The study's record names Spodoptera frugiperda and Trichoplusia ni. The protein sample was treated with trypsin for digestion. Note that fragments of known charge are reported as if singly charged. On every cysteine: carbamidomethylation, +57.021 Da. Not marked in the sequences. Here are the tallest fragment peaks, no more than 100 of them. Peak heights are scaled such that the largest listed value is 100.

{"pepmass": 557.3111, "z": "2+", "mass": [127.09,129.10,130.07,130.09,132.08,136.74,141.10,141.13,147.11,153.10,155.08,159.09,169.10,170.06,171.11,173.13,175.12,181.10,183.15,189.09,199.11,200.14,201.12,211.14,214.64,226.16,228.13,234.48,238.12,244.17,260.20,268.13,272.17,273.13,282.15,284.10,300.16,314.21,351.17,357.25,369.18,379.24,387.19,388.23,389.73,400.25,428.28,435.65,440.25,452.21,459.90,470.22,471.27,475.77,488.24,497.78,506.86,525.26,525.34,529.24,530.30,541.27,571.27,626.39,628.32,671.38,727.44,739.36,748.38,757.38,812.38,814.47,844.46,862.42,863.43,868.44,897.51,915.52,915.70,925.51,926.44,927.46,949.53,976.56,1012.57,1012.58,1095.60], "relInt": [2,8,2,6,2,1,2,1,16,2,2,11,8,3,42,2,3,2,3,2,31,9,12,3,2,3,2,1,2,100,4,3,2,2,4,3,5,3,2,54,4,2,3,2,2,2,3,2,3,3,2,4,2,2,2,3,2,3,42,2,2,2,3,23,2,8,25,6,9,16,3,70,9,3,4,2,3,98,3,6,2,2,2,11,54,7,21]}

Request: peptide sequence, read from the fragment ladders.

The precursor's neutral mass is 1112.608 Da, given m/z 557.3111 and charge 2+.

With water plus a proton (19.018) as the starting point, the y ladder from the C-terminus reads:
y1 147.11: +128.09 = K
y2 260.20: +113.09 = L/I
y3 357.25: +97.05 = P
y4 428.28: +71.03 = A
y5 525.34: +97.06 = P
y6 626.39: +101.05 = T
y7 727.44: +101.05 = T
y8 814.47: +87.03 = S
y9 915.52: +101.05 = T
y10 1012.57: +97.05 = P
Intact peptide (MH+) less the final y ion: 101.04 = T

We read the b series from the N-terminus, starting from a proton (1.007):
b2 199.11: +198.10 = a gap that could be P + T
b3 300.16: +101.05 = T
b4 387.19: +87.03 = S
b5 488.24: +101.05 = T
b? 757.38: +269.14 = a gap, not read here
What is left from the last b ion to MH+ less water: 338.22 = a gap, not read here

The peptide assignment is TPTSTTPAPIK, for which the calculated mass is 1112.608 Da. Note that the steps do not separate L from I.

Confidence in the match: 0.99
Matched peaks:
y9	915.52
y8	814.47
y3	357.25
y10	1012.57
a2	171.11
y5	525.34
b2	199.11
y7	727.44
y6	626.39
y1	147.11
b8	757.38
y1-H2O	129.10
internal-PA	169.10
b8-H2O	739.36
y1-NH3	130.09
b3	300.16
b3-H2O	282.15
b5-H2O	470.22
y2	260.20
b4-H2O	369.18
internal-PI	211.14
b6-H2O	571.27
y9-H2O	897.51
internal-PI-CO	183.15
y4	428.28
b4	387.19
y10-H2O(2+)	497.78
b2-H2O	181.10
internal-PA-CO	141.10
b5	488.24
internal-TS	189.09